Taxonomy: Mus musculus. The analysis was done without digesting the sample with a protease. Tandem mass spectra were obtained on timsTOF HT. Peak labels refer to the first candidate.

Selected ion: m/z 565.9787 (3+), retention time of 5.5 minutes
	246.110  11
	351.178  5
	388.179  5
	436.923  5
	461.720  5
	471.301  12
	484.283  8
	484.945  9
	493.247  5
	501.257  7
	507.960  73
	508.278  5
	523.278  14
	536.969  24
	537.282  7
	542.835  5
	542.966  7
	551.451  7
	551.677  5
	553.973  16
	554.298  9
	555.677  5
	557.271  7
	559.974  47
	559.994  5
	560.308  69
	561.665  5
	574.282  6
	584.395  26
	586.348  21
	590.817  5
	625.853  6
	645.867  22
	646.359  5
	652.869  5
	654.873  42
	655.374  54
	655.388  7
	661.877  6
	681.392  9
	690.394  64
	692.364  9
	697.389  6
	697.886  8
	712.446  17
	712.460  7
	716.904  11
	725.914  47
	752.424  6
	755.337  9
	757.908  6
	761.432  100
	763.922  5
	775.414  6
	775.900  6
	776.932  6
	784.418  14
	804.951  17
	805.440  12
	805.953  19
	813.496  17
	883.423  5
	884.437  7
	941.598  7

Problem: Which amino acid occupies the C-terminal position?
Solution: That is lysine (K).

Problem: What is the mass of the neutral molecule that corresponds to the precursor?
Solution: 1694.914 Da, where the mass equals 3 times (m/z − 1.00728).

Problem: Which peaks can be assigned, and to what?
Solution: 471.301: y4, 584.395: y5, 712.446: y6, 813.496: y7, 941.598: y8, 586.348: y10++, 654.873: y11++, 690.394: y12++, 725.914: y13++, 761.432: y14++, 507.960: y14+++, 804.951: y15++, 536.969: y15+++, 246.110: b3, 388.179: b5, 755.337: b8, 883.423: b9, 775.414: b15++, 645.867: y11-H2O++, 646.359: y11-NH3++, 681.392: y12-H2O++, 716.904: y13-H2O++, 752.424: y14-H2O++, 559.974: precursor-H2O+++, 560.308: precursor-NH3+++, 351.178: internal-AAAH, 655.374: y11++ isotope

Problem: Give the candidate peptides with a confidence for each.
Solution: SSAAAHTEKTQIRPAK
Reliability: almost certain, 99%